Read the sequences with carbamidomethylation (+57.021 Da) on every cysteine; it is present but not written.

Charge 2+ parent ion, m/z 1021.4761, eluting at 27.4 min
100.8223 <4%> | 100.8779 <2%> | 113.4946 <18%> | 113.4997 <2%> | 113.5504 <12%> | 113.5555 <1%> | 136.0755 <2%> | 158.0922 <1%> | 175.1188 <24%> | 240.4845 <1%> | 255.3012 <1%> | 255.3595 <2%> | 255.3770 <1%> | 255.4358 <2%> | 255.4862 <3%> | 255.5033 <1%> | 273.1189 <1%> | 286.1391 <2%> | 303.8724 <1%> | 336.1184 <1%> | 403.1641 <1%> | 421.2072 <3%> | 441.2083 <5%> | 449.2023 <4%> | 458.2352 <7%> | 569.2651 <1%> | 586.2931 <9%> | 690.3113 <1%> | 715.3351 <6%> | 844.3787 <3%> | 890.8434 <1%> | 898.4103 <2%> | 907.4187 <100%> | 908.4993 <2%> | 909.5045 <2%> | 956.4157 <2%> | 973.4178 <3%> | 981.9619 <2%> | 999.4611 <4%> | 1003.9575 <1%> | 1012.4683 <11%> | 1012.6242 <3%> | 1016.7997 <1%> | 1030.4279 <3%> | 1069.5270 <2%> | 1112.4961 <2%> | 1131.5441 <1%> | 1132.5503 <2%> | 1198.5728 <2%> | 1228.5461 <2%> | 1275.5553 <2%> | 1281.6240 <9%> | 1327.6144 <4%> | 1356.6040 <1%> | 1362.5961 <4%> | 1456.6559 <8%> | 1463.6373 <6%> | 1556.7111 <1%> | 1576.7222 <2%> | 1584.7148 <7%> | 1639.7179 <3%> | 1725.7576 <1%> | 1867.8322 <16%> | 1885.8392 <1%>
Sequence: IDGYITSYREEEQPADR, probability 99%
Precursor mass error: -0.6 ppm | Explained intensity: 72% | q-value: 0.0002 | Source protein: Titin (TTN, Q8WZ42) | Organism: Homo sapiens | Order taken from the database: I1-D2, I5-T6, S7-R9, P14-D16
Fragment ions: imm. Y 136.08, y1-NH3+ 158.09, y1+ 175.12, y2-NH3+ 273.12, b3+ 286.14, int(DGY) 336.12, a4+ 421.21, y4-NH3+ 441.21, b4+ 449.20, y4+ 458.24, y5-NH3+ 569.27, y5+ 586.29, y11++ 690.31, y6+ 715.34, y7+ 844.38, y15-H2O++ 898.41, y15++ 907.42, y16-NH3++ 956.42, y8+ 973.42, parent-H2O++ 1012.47, b9+ 1069.53, y9-NH3+ 1112.50, b10+ 1198.57, y10-NH3+ 1275.56, b11+ 1327.61, y11-NH3+ 1362.60, b12+ 1456.66, y12-NH3+ 1463.64, a13+ 1556.71, y13-NH3+ 1576.72, b13+ 1584.71, b16+ 1867.83

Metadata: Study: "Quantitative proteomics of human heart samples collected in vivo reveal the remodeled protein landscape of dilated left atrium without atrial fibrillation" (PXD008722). Sample: Homo sapiens. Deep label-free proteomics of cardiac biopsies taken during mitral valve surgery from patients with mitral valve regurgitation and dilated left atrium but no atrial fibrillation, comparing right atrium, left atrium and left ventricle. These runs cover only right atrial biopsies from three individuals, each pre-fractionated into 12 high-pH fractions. Sample details: material: right atrium biopsy; clinical group: mitral valve regurgitation; fraction: 8. Digestion: trypsin. Data were collected with HCD fragmentation on Q Exactive.